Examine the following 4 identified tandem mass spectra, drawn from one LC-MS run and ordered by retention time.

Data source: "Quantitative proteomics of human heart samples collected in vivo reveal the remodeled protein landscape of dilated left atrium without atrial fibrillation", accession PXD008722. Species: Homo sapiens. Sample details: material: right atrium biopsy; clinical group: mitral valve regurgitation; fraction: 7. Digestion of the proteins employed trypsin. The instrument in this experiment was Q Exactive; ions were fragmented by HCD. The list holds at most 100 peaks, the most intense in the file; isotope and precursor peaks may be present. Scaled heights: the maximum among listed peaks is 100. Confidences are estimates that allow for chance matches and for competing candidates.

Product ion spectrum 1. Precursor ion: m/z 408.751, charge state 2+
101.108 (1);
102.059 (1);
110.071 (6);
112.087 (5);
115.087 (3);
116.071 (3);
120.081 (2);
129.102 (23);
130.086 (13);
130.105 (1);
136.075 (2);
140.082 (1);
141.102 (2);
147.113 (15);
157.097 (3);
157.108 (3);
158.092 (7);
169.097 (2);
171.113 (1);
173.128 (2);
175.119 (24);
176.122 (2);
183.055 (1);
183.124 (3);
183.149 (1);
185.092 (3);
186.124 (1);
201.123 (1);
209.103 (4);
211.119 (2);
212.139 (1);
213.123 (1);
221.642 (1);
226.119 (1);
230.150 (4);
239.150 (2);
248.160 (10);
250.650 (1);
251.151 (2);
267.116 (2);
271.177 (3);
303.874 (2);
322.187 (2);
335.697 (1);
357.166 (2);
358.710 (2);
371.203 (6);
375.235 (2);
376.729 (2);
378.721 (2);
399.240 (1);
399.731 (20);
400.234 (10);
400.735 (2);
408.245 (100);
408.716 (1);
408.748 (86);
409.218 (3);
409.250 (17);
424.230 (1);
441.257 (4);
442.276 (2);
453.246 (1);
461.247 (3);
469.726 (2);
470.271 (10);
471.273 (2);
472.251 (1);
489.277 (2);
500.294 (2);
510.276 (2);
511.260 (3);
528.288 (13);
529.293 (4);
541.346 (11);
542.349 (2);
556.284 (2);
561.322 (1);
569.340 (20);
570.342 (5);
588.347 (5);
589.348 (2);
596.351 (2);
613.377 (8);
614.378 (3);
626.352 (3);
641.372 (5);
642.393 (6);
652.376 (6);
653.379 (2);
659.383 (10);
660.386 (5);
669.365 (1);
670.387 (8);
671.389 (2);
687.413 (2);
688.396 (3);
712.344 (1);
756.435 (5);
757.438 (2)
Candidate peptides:
* VRDVVTK (98%)
Monoisotopic mass: 815.4865 Da | Explained intensity: 43% | Residues the ladder does not order: V1-R2
Peaks accounted for: 147.113 y1, 248.160 y2, 561.322 y5, 371.203 b3, 470.271 b4, 569.340 b5, 670.387 b6, 335.697 b6^2+, 129.102 y1-H2O, 130.086 y1-NH3, 230.150 y2-H2O, 239.150 b2-NH3, 453.246 b4-NH3, 652.376 b6-H2O, 442.276 a4, 541.346 a5, 642.393 a6, 408.748 precursor^2+, 101.108 imm. K, 112.087 imm. R-NH3, 130.105 y1-H2O isotope, 409.250 precursor^2+ isotope, 471.273 b4 isotope, 542.349 a5 isotope, 570.342 b5 isotope, 653.379 b6-H2O isotope, 671.389 b6 isotope

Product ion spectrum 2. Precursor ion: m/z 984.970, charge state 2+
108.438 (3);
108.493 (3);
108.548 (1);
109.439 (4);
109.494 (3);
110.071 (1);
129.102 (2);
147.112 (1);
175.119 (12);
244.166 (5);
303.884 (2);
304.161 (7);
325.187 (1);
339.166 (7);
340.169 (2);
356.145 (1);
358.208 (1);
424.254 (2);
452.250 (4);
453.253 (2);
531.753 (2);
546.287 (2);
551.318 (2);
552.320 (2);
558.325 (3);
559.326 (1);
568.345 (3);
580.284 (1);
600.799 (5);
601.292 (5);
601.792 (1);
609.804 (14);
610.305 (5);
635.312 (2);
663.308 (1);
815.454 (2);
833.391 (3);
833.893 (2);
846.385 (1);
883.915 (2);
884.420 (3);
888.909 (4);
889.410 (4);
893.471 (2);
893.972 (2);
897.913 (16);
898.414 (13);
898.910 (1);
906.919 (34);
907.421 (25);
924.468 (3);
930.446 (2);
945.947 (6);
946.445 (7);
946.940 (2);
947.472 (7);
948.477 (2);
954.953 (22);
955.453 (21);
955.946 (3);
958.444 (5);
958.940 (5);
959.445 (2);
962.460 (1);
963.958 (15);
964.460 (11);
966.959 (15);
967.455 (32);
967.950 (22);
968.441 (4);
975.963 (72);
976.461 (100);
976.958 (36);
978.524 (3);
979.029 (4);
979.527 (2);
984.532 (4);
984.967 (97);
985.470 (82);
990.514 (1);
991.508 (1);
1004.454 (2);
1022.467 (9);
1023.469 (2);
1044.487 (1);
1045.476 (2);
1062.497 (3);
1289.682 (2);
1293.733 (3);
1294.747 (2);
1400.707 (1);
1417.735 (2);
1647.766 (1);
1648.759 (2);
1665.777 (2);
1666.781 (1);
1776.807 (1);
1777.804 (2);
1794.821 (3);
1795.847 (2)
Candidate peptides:
* FLNNFDRDMNRLEER (90%)
Monoisotopic mass: 1967.9272 Da | Explained intensity: 61% | Residues the ladder does not order: F1-D6, M9-R11, L12-E13
Peaks accounted for: 175.119 y1, 304.161 y2, 546.287 y4, 947.472 y7, 1062.497 y8, 531.753 y8^2+, 609.804 y9^2+, 1022.467 b8, 1665.777 b13, 833.391 b13^2+, 1794.821 b14, 897.913 b14^2+, 930.446 y7-NH3, 1044.487 y8-H2O, 1045.476 y8-NH3, 600.799 y9-H2O^2+, 601.292 y9-NH3^2+, 846.385 y13-NH3^2+, 1004.454 b8-H2O, 1647.766 b13-H2O, 1648.759 b13-NH3, 1776.807 b14-H2O, 1777.804 b14-NH3, 888.909 b14-H2O^2+, 975.963 precursor-H2O^2+, 976.461 precursor-NH3^2+, 984.967 precursor^2+, 601.792 y9-NH3^2+ isotope, 610.305 y9^2+ isotope, 833.893 b13^2+ isotope, 889.410 b14-H2O^2+ isotope, 898.414 b14^2+ isotope, 898.910 b14^2+ 2nd isotope, 948.477 y7 isotope, 976.958 precursor-NH3^2+ isotope, 985.470 precursor^2+ isotope, 1023.469 b8 isotope, 1666.781 b13 isotope

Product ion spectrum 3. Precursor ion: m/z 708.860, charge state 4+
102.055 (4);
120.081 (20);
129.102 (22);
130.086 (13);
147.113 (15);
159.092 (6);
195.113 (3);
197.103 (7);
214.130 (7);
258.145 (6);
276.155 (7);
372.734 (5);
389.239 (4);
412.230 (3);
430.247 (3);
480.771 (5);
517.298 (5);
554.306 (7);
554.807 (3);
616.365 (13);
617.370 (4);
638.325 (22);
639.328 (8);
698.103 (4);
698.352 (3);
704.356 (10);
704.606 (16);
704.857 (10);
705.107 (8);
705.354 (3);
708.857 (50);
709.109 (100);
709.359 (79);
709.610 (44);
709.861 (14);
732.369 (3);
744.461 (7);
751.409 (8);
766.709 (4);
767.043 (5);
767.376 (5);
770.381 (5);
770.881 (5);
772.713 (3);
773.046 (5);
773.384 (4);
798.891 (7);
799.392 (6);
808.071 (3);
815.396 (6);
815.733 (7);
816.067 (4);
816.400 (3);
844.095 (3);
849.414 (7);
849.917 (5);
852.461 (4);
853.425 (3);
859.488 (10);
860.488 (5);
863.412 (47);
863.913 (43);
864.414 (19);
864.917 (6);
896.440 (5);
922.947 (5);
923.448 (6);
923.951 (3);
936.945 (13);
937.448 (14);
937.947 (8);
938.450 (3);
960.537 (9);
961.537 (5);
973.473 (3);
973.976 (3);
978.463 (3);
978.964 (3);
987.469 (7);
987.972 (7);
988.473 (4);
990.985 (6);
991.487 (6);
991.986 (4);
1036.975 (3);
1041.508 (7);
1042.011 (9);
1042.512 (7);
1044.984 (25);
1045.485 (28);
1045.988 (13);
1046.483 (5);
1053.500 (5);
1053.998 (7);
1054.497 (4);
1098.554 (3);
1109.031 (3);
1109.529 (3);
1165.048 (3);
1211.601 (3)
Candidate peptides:
* GRPTPEITWSREEGEFTDKVQIEK (99%)
Monoisotopic mass: 2831.4090 Da | Explained intensity: 89% | Residues the ladder does not order: G1-R2, P3-T4, P5-E6, W9-E13
Peaks accounted for: 147.113 y1, 276.155 y2, 389.239 y3, 517.298 y4, 616.365 y5, 744.461 y6, 372.734 y6^2+, 859.488 y7, 430.247 y7^2+, 960.537 y8, 480.771 y8^2+, 554.306 y9^2+, 990.985 y16^2+, 1041.508 y17^2+, 732.369 y18^3+, 214.130 b2, 412.230 b4, 638.325 b6, 751.409 b7, 852.461 b8, 770.381 b13^2+, 798.891 b14^2+, 863.412 b15^2+, 936.945 b16^2+, 987.469 b17^2+, 1044.984 b18^2+, 1109.031 b19^2+, 772.713 b20^3+, 815.396 b21^3+, 129.102 y1-H2O, 130.086 y1-NH3, 258.145 y2-H2O, 197.103 b2-NH3, 978.463 b17-H2O^2+, 704.356 precursor-H2O^4+, 704.606 precursor-NH3^4+, 708.857 precursor^4+, 102.055 imm. E, 120.081 imm. F, 159.092 imm. W, 554.807 y9^2+ isotope, 617.370 y5 isotope, 639.328 b6 isotope, 704.857 precursor-NH3^4+ isotope, 705.107 precursor-NH3^4+ 2nd isotope, 705.354 precursor-NH3^4+ 3rd isotope, 709.109 precursor^4+ isotope, 709.359 precursor^4+ 2nd isotope, 709.610 precursor^4+ 3rd isotope, 770.881 b13^2+ isotope, 773.046 b20^3+ isotope, 773.384 b20^3+ 2nd isotope, 799.392 b14^2+ isotope, 815.733 b21^3+ isotope, 816.067 b21^3+ 2nd isotope, 816.400 b21^3+ 3rd isotope, 860.488 y7 isotope, 863.913 b15^2+ isotope, 864.414 b15^2+ 2nd isotope, 864.917 b15^2+ 3rd isotope, 937.448 b16^2+ isotope, 937.947 b16^2+ 2nd isotope, 938.450 b16^2+ 3rd isotope, 961.537 y8 isotope, 978.964 b17-H2O^2+ isotope, 987.972 b17^2+ isotope, 988.473 b17^2+ 2nd isotope, 991.487 y16^2+ isotope, 991.986 y16^2+ 2nd isotope, 1042.011 y17^2+ isotope, 1042.512 y17^2+ 2nd isotope, 1045.485 b18^2+ isotope, 1045.988 b18^2+ 2nd isotope, 1046.483 b18^2+ 3rd isotope, 1109.529 b19^2+ isotope

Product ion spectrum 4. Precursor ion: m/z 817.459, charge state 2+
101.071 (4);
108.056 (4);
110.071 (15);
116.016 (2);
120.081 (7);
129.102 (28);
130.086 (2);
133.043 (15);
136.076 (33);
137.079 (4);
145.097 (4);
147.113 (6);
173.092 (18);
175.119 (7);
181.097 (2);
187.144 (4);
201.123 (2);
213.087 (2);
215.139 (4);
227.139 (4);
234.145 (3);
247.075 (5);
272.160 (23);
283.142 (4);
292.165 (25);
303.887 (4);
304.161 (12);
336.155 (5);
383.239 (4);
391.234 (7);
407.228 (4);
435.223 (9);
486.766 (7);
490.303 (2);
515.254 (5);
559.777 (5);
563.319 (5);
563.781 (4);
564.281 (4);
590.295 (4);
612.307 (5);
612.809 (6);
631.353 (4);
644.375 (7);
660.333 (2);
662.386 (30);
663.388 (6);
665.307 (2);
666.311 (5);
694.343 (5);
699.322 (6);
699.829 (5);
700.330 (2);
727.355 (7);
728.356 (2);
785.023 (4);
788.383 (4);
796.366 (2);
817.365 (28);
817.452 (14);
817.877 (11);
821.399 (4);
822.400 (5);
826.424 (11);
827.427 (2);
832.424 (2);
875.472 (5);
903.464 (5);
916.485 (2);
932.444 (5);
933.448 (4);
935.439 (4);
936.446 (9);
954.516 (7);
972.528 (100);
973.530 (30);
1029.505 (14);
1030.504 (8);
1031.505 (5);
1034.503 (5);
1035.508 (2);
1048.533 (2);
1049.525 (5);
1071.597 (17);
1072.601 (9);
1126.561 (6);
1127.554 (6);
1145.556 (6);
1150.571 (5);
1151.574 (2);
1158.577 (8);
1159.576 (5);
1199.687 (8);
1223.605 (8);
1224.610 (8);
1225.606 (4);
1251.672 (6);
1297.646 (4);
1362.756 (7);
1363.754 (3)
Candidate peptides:
* TAVYKVPPFTFHVK (99%)
Monoisotopic mass: 1632.9028 Da | Explained intensity: 58% | Residues the ladder does not order: T1-A2, P8-F9, T10-F11, H12-V13
Peaks accounted for: 147.113 y1, 383.239 y3, 631.353 y5, 875.472 y7, 972.528 y8, 486.766 y8^2+, 1071.597 y9, 1199.687 y10, 1362.756 y11, 173.092 b2, 272.160 b3, 435.223 b4, 563.319 b5, 662.386 b6, 1251.672 b11, 129.102 y1-H2O, 130.086 y1-NH3, 954.516 y8-H2O, 644.375 b6-H2O, 145.097 a2, 407.228 a4, 817.452 precursor^2+, 292.165 YK internal, 391.234 VYK internal, 490.303 VYKV internal, 590.295 PPFTF internal, 727.355 PPFTFH internal, 110.071 imm. H, 120.081 imm. F, 136.076 imm. Y, 137.079 imm. Y isotope, 663.388 b6 isotope, 728.356 PPFTFH internal isotope, 973.530 y8 isotope, 1072.601 y9 isotope, 1363.754 y11 isotope